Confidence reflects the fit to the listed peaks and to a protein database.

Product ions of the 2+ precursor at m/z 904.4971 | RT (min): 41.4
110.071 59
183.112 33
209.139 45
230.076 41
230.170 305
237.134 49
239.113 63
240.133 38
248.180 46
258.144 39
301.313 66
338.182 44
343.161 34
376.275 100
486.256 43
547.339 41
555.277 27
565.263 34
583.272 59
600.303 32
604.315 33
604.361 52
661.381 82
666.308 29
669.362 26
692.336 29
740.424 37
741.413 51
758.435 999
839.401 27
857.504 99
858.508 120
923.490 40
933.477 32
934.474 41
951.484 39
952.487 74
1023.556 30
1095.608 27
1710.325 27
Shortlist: {"IGSLDNITHVPGGGNK[+229.1629]": "high"}
Modifications: a TMT 6/10/11-plex tag on K16 | Formula: C75[13C]4H131N22[15N]O25 | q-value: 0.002 | Stretches of unproven order: I1-S3, L4-D5, T8-H9, G14-N15
Peaks accounted for:
376.275 → y1 +K[+229.1629]
547.339 → y3 +GN
604.361 → y4 +G
661.381 → y5 +G
758.435 → y6 +P
857.504 → y7 +V
1095.608 → y9 +TH
258.144 → b3 +IGS
486.256 → b5 +LD
600.303 → b6 +N
951.484 → b9 +ITH
741.413 → y6-NH3
240.133 → b3-H2O
583.272 → b6-NH3
933.477 → b9-H2O
923.490 → a9
209.139 → int. HV-CO
230.076 → int. DN
237.134 → int. HV
239.113 → int. TH
338.182 → int. THV
343.161 → int. LDN
110.071 → imm. H
230.170 → whole tag

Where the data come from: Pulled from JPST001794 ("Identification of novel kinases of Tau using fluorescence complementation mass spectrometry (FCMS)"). Taxon: Homo sapiens. Sample conditions: treatment: in vitro phosphorylation by ZAP70. Digest: trypsin.